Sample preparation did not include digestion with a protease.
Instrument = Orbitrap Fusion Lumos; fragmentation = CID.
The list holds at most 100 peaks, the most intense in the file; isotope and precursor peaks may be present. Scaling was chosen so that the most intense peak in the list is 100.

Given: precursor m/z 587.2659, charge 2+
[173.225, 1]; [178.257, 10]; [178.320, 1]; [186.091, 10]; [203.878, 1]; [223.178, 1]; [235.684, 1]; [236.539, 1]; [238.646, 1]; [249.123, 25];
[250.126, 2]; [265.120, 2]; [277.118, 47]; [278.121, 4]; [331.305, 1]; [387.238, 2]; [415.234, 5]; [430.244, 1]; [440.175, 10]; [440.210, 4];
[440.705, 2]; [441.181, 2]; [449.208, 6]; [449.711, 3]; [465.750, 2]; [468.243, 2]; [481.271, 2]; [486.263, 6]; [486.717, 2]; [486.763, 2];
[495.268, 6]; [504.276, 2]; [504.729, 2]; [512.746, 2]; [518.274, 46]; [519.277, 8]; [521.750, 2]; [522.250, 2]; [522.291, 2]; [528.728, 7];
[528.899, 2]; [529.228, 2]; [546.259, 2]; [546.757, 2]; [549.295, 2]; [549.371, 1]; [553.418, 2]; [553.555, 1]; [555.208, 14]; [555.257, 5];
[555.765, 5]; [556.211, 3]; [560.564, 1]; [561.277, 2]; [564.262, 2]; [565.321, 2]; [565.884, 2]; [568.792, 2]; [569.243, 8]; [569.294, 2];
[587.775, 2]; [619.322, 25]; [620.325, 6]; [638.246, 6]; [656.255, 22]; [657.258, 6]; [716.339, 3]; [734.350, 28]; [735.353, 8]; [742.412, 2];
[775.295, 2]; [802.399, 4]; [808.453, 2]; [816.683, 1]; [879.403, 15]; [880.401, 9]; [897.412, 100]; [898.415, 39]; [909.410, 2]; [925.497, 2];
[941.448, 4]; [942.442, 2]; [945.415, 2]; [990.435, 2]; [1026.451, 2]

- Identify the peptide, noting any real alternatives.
  FEYDTPRM[+15.9949]V
Assignment confidence: confident, 99%
Runners-up: none in contention

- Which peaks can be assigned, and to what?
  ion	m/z
y2+	265.12
y4+	518.27
y5+	619.32
y6+	734.35
y7+	897.41
y7++	449.21
y8+	1026.45
b2+	277.12
b4+	555.21
b5+	656.26
b7+	909.41
b8++	528.73
y6-H2O+	716.34
y7-H2O+	879.40
y8-H2O++	504.73
b5-H2O+	638.25
a2+	249.12
a2+ isotope	250.13
b2+ isotope	278.12
y7++ isotope	449.71
y4+ isotope	519.28
b8++ isotope	529.23
b4+ isotope	556.21
y5+ isotope	620.33
b5+ isotope	657.26
y6+ isotope	735.35
y7-H2O+ isotope	880.40
y7+ isotope	898.42

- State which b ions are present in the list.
  b2, b4, b5, b7 and b8.

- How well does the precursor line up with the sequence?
  The error is 0.0 ppm relative to the theoretical m/z of 587.2659.